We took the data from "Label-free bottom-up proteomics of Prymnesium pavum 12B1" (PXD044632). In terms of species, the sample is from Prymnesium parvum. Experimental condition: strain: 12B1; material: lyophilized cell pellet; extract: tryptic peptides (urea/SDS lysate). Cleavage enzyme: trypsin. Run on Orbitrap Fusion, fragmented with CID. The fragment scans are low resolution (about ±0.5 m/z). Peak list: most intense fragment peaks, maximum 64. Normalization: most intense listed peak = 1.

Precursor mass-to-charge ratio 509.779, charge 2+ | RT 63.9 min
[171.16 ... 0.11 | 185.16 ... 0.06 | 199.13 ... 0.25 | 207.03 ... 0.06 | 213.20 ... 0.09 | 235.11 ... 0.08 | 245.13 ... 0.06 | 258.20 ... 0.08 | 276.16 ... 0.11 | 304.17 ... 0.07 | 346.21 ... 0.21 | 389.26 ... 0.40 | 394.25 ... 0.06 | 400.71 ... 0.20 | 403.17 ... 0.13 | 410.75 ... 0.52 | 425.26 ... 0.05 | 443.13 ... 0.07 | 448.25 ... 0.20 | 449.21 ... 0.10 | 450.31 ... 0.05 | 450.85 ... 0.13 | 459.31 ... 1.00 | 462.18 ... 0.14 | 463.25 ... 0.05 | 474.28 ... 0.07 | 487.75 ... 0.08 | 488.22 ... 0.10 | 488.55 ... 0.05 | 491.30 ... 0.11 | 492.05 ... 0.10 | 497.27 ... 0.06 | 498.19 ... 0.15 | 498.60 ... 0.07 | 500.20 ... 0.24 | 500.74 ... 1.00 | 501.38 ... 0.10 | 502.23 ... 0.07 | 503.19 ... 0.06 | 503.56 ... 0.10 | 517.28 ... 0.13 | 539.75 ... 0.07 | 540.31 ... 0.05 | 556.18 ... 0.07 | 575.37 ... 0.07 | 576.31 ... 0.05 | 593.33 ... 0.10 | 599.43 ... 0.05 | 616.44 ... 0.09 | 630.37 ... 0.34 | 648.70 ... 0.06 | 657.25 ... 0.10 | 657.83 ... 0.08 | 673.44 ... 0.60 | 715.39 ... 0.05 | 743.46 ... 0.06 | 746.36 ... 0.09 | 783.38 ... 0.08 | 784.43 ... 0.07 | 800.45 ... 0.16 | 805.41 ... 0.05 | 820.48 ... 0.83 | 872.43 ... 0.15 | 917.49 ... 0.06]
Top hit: TPFGQVLEK
Reliability: near certain
Modifications: none
Elemental formula: C47H75N11O14
Matched intensity: 61%
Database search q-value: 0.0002
From protein: xanthine dehydrogenase (AB1Y20_010508, A0AB34ISG0)
Protein positions: 1034-1042
Species: Prymnesium parvum
Neutral mass: 1017.543 Da
Residues whose order the peaks leave open: none
Annotation:
a2: 171.16
b2: 199.13
y2-H2O: 258.20
y2: 276.16
b3: 346.21
y3: 389.26
b4: 403.17
y7++: 410.75
y8++: 459.31
y4: 488.22
precursor-H2O++: 500.74
y5-NH3: 599.43
y5: 616.44
b6: 630.37
y6: 673.44
a7: 715.39
b7: 743.46
y7: 820.48
b8: 872.43
y8: 917.49